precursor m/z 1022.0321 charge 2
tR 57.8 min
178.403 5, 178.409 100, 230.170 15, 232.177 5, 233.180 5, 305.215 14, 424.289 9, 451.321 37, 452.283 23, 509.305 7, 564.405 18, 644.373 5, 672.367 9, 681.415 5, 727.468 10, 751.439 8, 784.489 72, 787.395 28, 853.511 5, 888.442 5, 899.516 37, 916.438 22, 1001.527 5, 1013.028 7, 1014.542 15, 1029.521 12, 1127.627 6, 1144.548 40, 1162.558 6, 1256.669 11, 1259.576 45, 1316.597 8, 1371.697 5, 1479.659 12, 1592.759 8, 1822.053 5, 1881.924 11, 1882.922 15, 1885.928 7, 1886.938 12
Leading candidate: [TMTpro]-FGYDEIDN[Deamidated]GYLK[TMTpro]
Confidence: secure
PTMs: a TMTpro tag on the N-terminus, deamidation on N8 and a TMTpro tag on K12 | Monoisotopic mass: 2042.0494 Da | Share of listed intensity explained: 69% | Backbone bonds with an ion: 11 of 11 | Source protein: Peroxisomal acyl-coenzyme A oxidase 1 (ACOX1, Q15067) | Order taken from the database: none
Ion assignments:
m/z 451.321: y1
m/z 564.405: y2
m/z 727.468: y3
m/z 784.489: y4
m/z 899.516: y5
m/z 1014.542: y6
m/z 1127.627: y7
m/z 1256.669: y8
m/z 1371.697: y9
m/z 452.283: b1
m/z 509.305: b2
m/z 672.367: b3
m/z 787.395: b4
m/z 916.438: b5
m/z 1029.521: b6
m/z 1144.548: b7
m/z 1259.576: b8
m/z 1316.597: b9
m/z 1479.659: b10
m/z 424.289: a1
m/z 644.373: a3
m/z 888.442: a5
m/z 1001.527: a6
m/z 1013.028: precursor-H2O++
m/z 305.215: intact tag

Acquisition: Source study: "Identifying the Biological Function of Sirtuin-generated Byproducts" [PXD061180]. Sample origin: Homo sapiens. Conditions of this sample: strain: HCT116; material: cell lysate; extract: soluble fraction after 48-58 °C heat gradient; multiplexed treatments: water control, O-acetyl-ADP-ribose, ADP-ribose, nicotinamide, NAD, AMP (1 mM each). Protein cleavage by trypsin. Mass spectrometer: Orbitrap Fusion Lumos. Fragmentation method: HCD.